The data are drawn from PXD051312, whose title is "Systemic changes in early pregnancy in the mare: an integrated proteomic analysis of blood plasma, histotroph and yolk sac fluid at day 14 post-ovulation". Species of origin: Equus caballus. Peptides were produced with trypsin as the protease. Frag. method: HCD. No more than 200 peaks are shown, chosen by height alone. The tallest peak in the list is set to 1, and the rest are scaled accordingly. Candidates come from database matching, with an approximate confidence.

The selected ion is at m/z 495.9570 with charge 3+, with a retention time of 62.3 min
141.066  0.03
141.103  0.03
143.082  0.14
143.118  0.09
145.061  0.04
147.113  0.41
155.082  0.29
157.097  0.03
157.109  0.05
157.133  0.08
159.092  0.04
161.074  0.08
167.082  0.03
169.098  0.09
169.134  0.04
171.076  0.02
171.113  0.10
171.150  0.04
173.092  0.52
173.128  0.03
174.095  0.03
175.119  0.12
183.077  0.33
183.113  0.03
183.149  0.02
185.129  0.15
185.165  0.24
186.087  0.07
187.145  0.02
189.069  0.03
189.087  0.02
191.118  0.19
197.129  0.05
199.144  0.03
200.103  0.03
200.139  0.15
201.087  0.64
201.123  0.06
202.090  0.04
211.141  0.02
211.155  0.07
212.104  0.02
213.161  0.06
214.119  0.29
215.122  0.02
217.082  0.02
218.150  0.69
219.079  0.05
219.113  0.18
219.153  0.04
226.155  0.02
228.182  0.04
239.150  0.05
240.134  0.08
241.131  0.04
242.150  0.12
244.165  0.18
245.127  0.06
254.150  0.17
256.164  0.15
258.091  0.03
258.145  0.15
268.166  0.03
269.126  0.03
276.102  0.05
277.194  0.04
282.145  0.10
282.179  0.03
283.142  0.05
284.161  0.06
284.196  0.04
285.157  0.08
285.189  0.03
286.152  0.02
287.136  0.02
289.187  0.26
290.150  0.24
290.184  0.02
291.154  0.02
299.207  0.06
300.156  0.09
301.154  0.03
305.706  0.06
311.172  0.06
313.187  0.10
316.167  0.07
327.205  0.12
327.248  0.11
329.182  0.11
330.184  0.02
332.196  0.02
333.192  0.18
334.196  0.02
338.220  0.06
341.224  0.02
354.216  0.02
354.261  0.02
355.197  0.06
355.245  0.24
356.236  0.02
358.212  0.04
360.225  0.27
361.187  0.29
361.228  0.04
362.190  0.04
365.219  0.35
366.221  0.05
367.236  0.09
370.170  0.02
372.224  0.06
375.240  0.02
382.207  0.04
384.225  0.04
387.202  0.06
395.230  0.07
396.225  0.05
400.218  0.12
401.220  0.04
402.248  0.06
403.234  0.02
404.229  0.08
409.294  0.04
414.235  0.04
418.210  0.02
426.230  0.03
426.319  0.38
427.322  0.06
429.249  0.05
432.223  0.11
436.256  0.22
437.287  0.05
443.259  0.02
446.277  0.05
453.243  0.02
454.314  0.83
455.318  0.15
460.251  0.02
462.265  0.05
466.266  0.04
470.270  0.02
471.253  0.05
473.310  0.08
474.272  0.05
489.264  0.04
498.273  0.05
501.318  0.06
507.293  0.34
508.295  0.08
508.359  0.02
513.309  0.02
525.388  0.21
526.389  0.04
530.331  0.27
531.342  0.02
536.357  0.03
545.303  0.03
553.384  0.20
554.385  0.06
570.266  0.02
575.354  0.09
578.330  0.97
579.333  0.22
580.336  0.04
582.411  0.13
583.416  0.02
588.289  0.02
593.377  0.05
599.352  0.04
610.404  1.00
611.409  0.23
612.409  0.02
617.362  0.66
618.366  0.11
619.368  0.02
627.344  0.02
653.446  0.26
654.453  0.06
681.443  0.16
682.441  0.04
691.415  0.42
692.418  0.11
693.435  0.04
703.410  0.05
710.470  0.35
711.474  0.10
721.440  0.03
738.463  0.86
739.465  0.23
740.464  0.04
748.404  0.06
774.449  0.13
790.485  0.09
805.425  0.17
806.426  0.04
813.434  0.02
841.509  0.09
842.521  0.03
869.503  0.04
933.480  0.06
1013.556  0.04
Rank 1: RVVVVGAGMSGLAAAK
Conf.: almost certain, 99%
Elemental formula: C64H116N20O18S
Mass error: -0.4 ppm
Explained intensity: 50%
Bonds covered: 13 of 15
Protein match: Amine oxidase (LOC100147151, F7CWC8)
Location: 59-74
Protein's organism: Equus caballus
Ion assignments: y1 (147.113) | y2 (218.150) | y3 (289.187) | y4 (360.225) | y5 (473.310) | y6 (530.331) | y7 (617.362) | y8 (748.404) | y9 (805.425) | y11 (933.480) | b3 (355.245) | b4 (454.314) | b5 (553.384) | b5^2+ (277.194) | b6 (610.404) | b6^2+ (305.706) | b7 (681.443) | b7^2+ (341.224) | b8 (738.463) | b9 (869.503) | b11 (1013.556) | y2-H2O (200.139) | y2-NH3 (201.123) | b2-NH3 (239.150) | b3-NH3 (338.220) | b4-NH3 (437.287) | b5-NH3 (536.357) | b6-NH3 (593.377) | b8-NH3 (721.440) | b11-H2O^2+ (498.273) | a2 (228.182) | a3 (327.248) | a4 (426.319) | a5 (525.388) | a6 (582.411) | a7 (653.446) | a8 (710.470) | a9 (841.509) | internal GAG (186.087) | internal AAA (214.119) | internal SGL-H2O (240.134) | internal GLA (242.150) | internal VVG (256.164) | internal GMS-H2O (258.091) | internal SGL (258.145) | internal GMS (276.102) | internal VGAG (285.157) | internal GLAA (313.187) | internal VVGA (327.205) | internal SGLA (329.182) | internal AAA iso1 (215.122) | y2 iso1 (219.153) | internal SGLA iso1 (330.184) | y4 iso1 (361.228) | a4 iso1 (427.322) | b4 iso1 (455.318) | a5 iso1 (526.389) | b5 iso1 (554.385) | a6 iso1 (583.416) | b6 iso1 (611.409) | b6 iso2 (612.409) | y7 iso1 (618.366) | y7 iso2 (619.368) | a7 iso1 (654.453) | b7 iso1 (682.441) | a8 iso1 (711.474) | b8 iso1 (739.465) | b8 iso2 (740.464) | y9 iso1 (806.426)